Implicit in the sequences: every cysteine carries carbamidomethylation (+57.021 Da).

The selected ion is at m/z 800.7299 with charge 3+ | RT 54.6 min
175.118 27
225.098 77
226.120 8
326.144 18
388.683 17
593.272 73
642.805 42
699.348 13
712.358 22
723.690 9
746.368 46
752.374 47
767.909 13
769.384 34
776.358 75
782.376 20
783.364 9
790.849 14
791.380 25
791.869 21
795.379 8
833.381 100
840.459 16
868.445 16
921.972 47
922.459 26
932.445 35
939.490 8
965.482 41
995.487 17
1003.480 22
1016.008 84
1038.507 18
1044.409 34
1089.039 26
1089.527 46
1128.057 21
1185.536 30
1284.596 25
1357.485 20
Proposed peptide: SSAQEKPQEAEVIAVGPGGM(ox)VDGK [uncertain] / SSAQEKPQEAEVIAVGP(ox)GGMVDGK [uncertain]
Too few site-determining ions to place the modification firmly.
Measured neutral mass: 2399.168 Da
Ions assigned under the best match: {"y8++": 388.683, "b11++": 593.272, "b12++": 642.805, "b13++": 699.348, "y8-CH4SO": 712.358, "y9-CH4SO": 769.384, "y8": 776.358, "y9": 833.381, "y10-CH4SO": 868.445, "y10": 932.445, "y11-CH4SO": 939.490, "y11": 1003.480, "b11": 1185.536, "b12": 1284.596}

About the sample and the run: The peptides come from proteins digested with trypsin.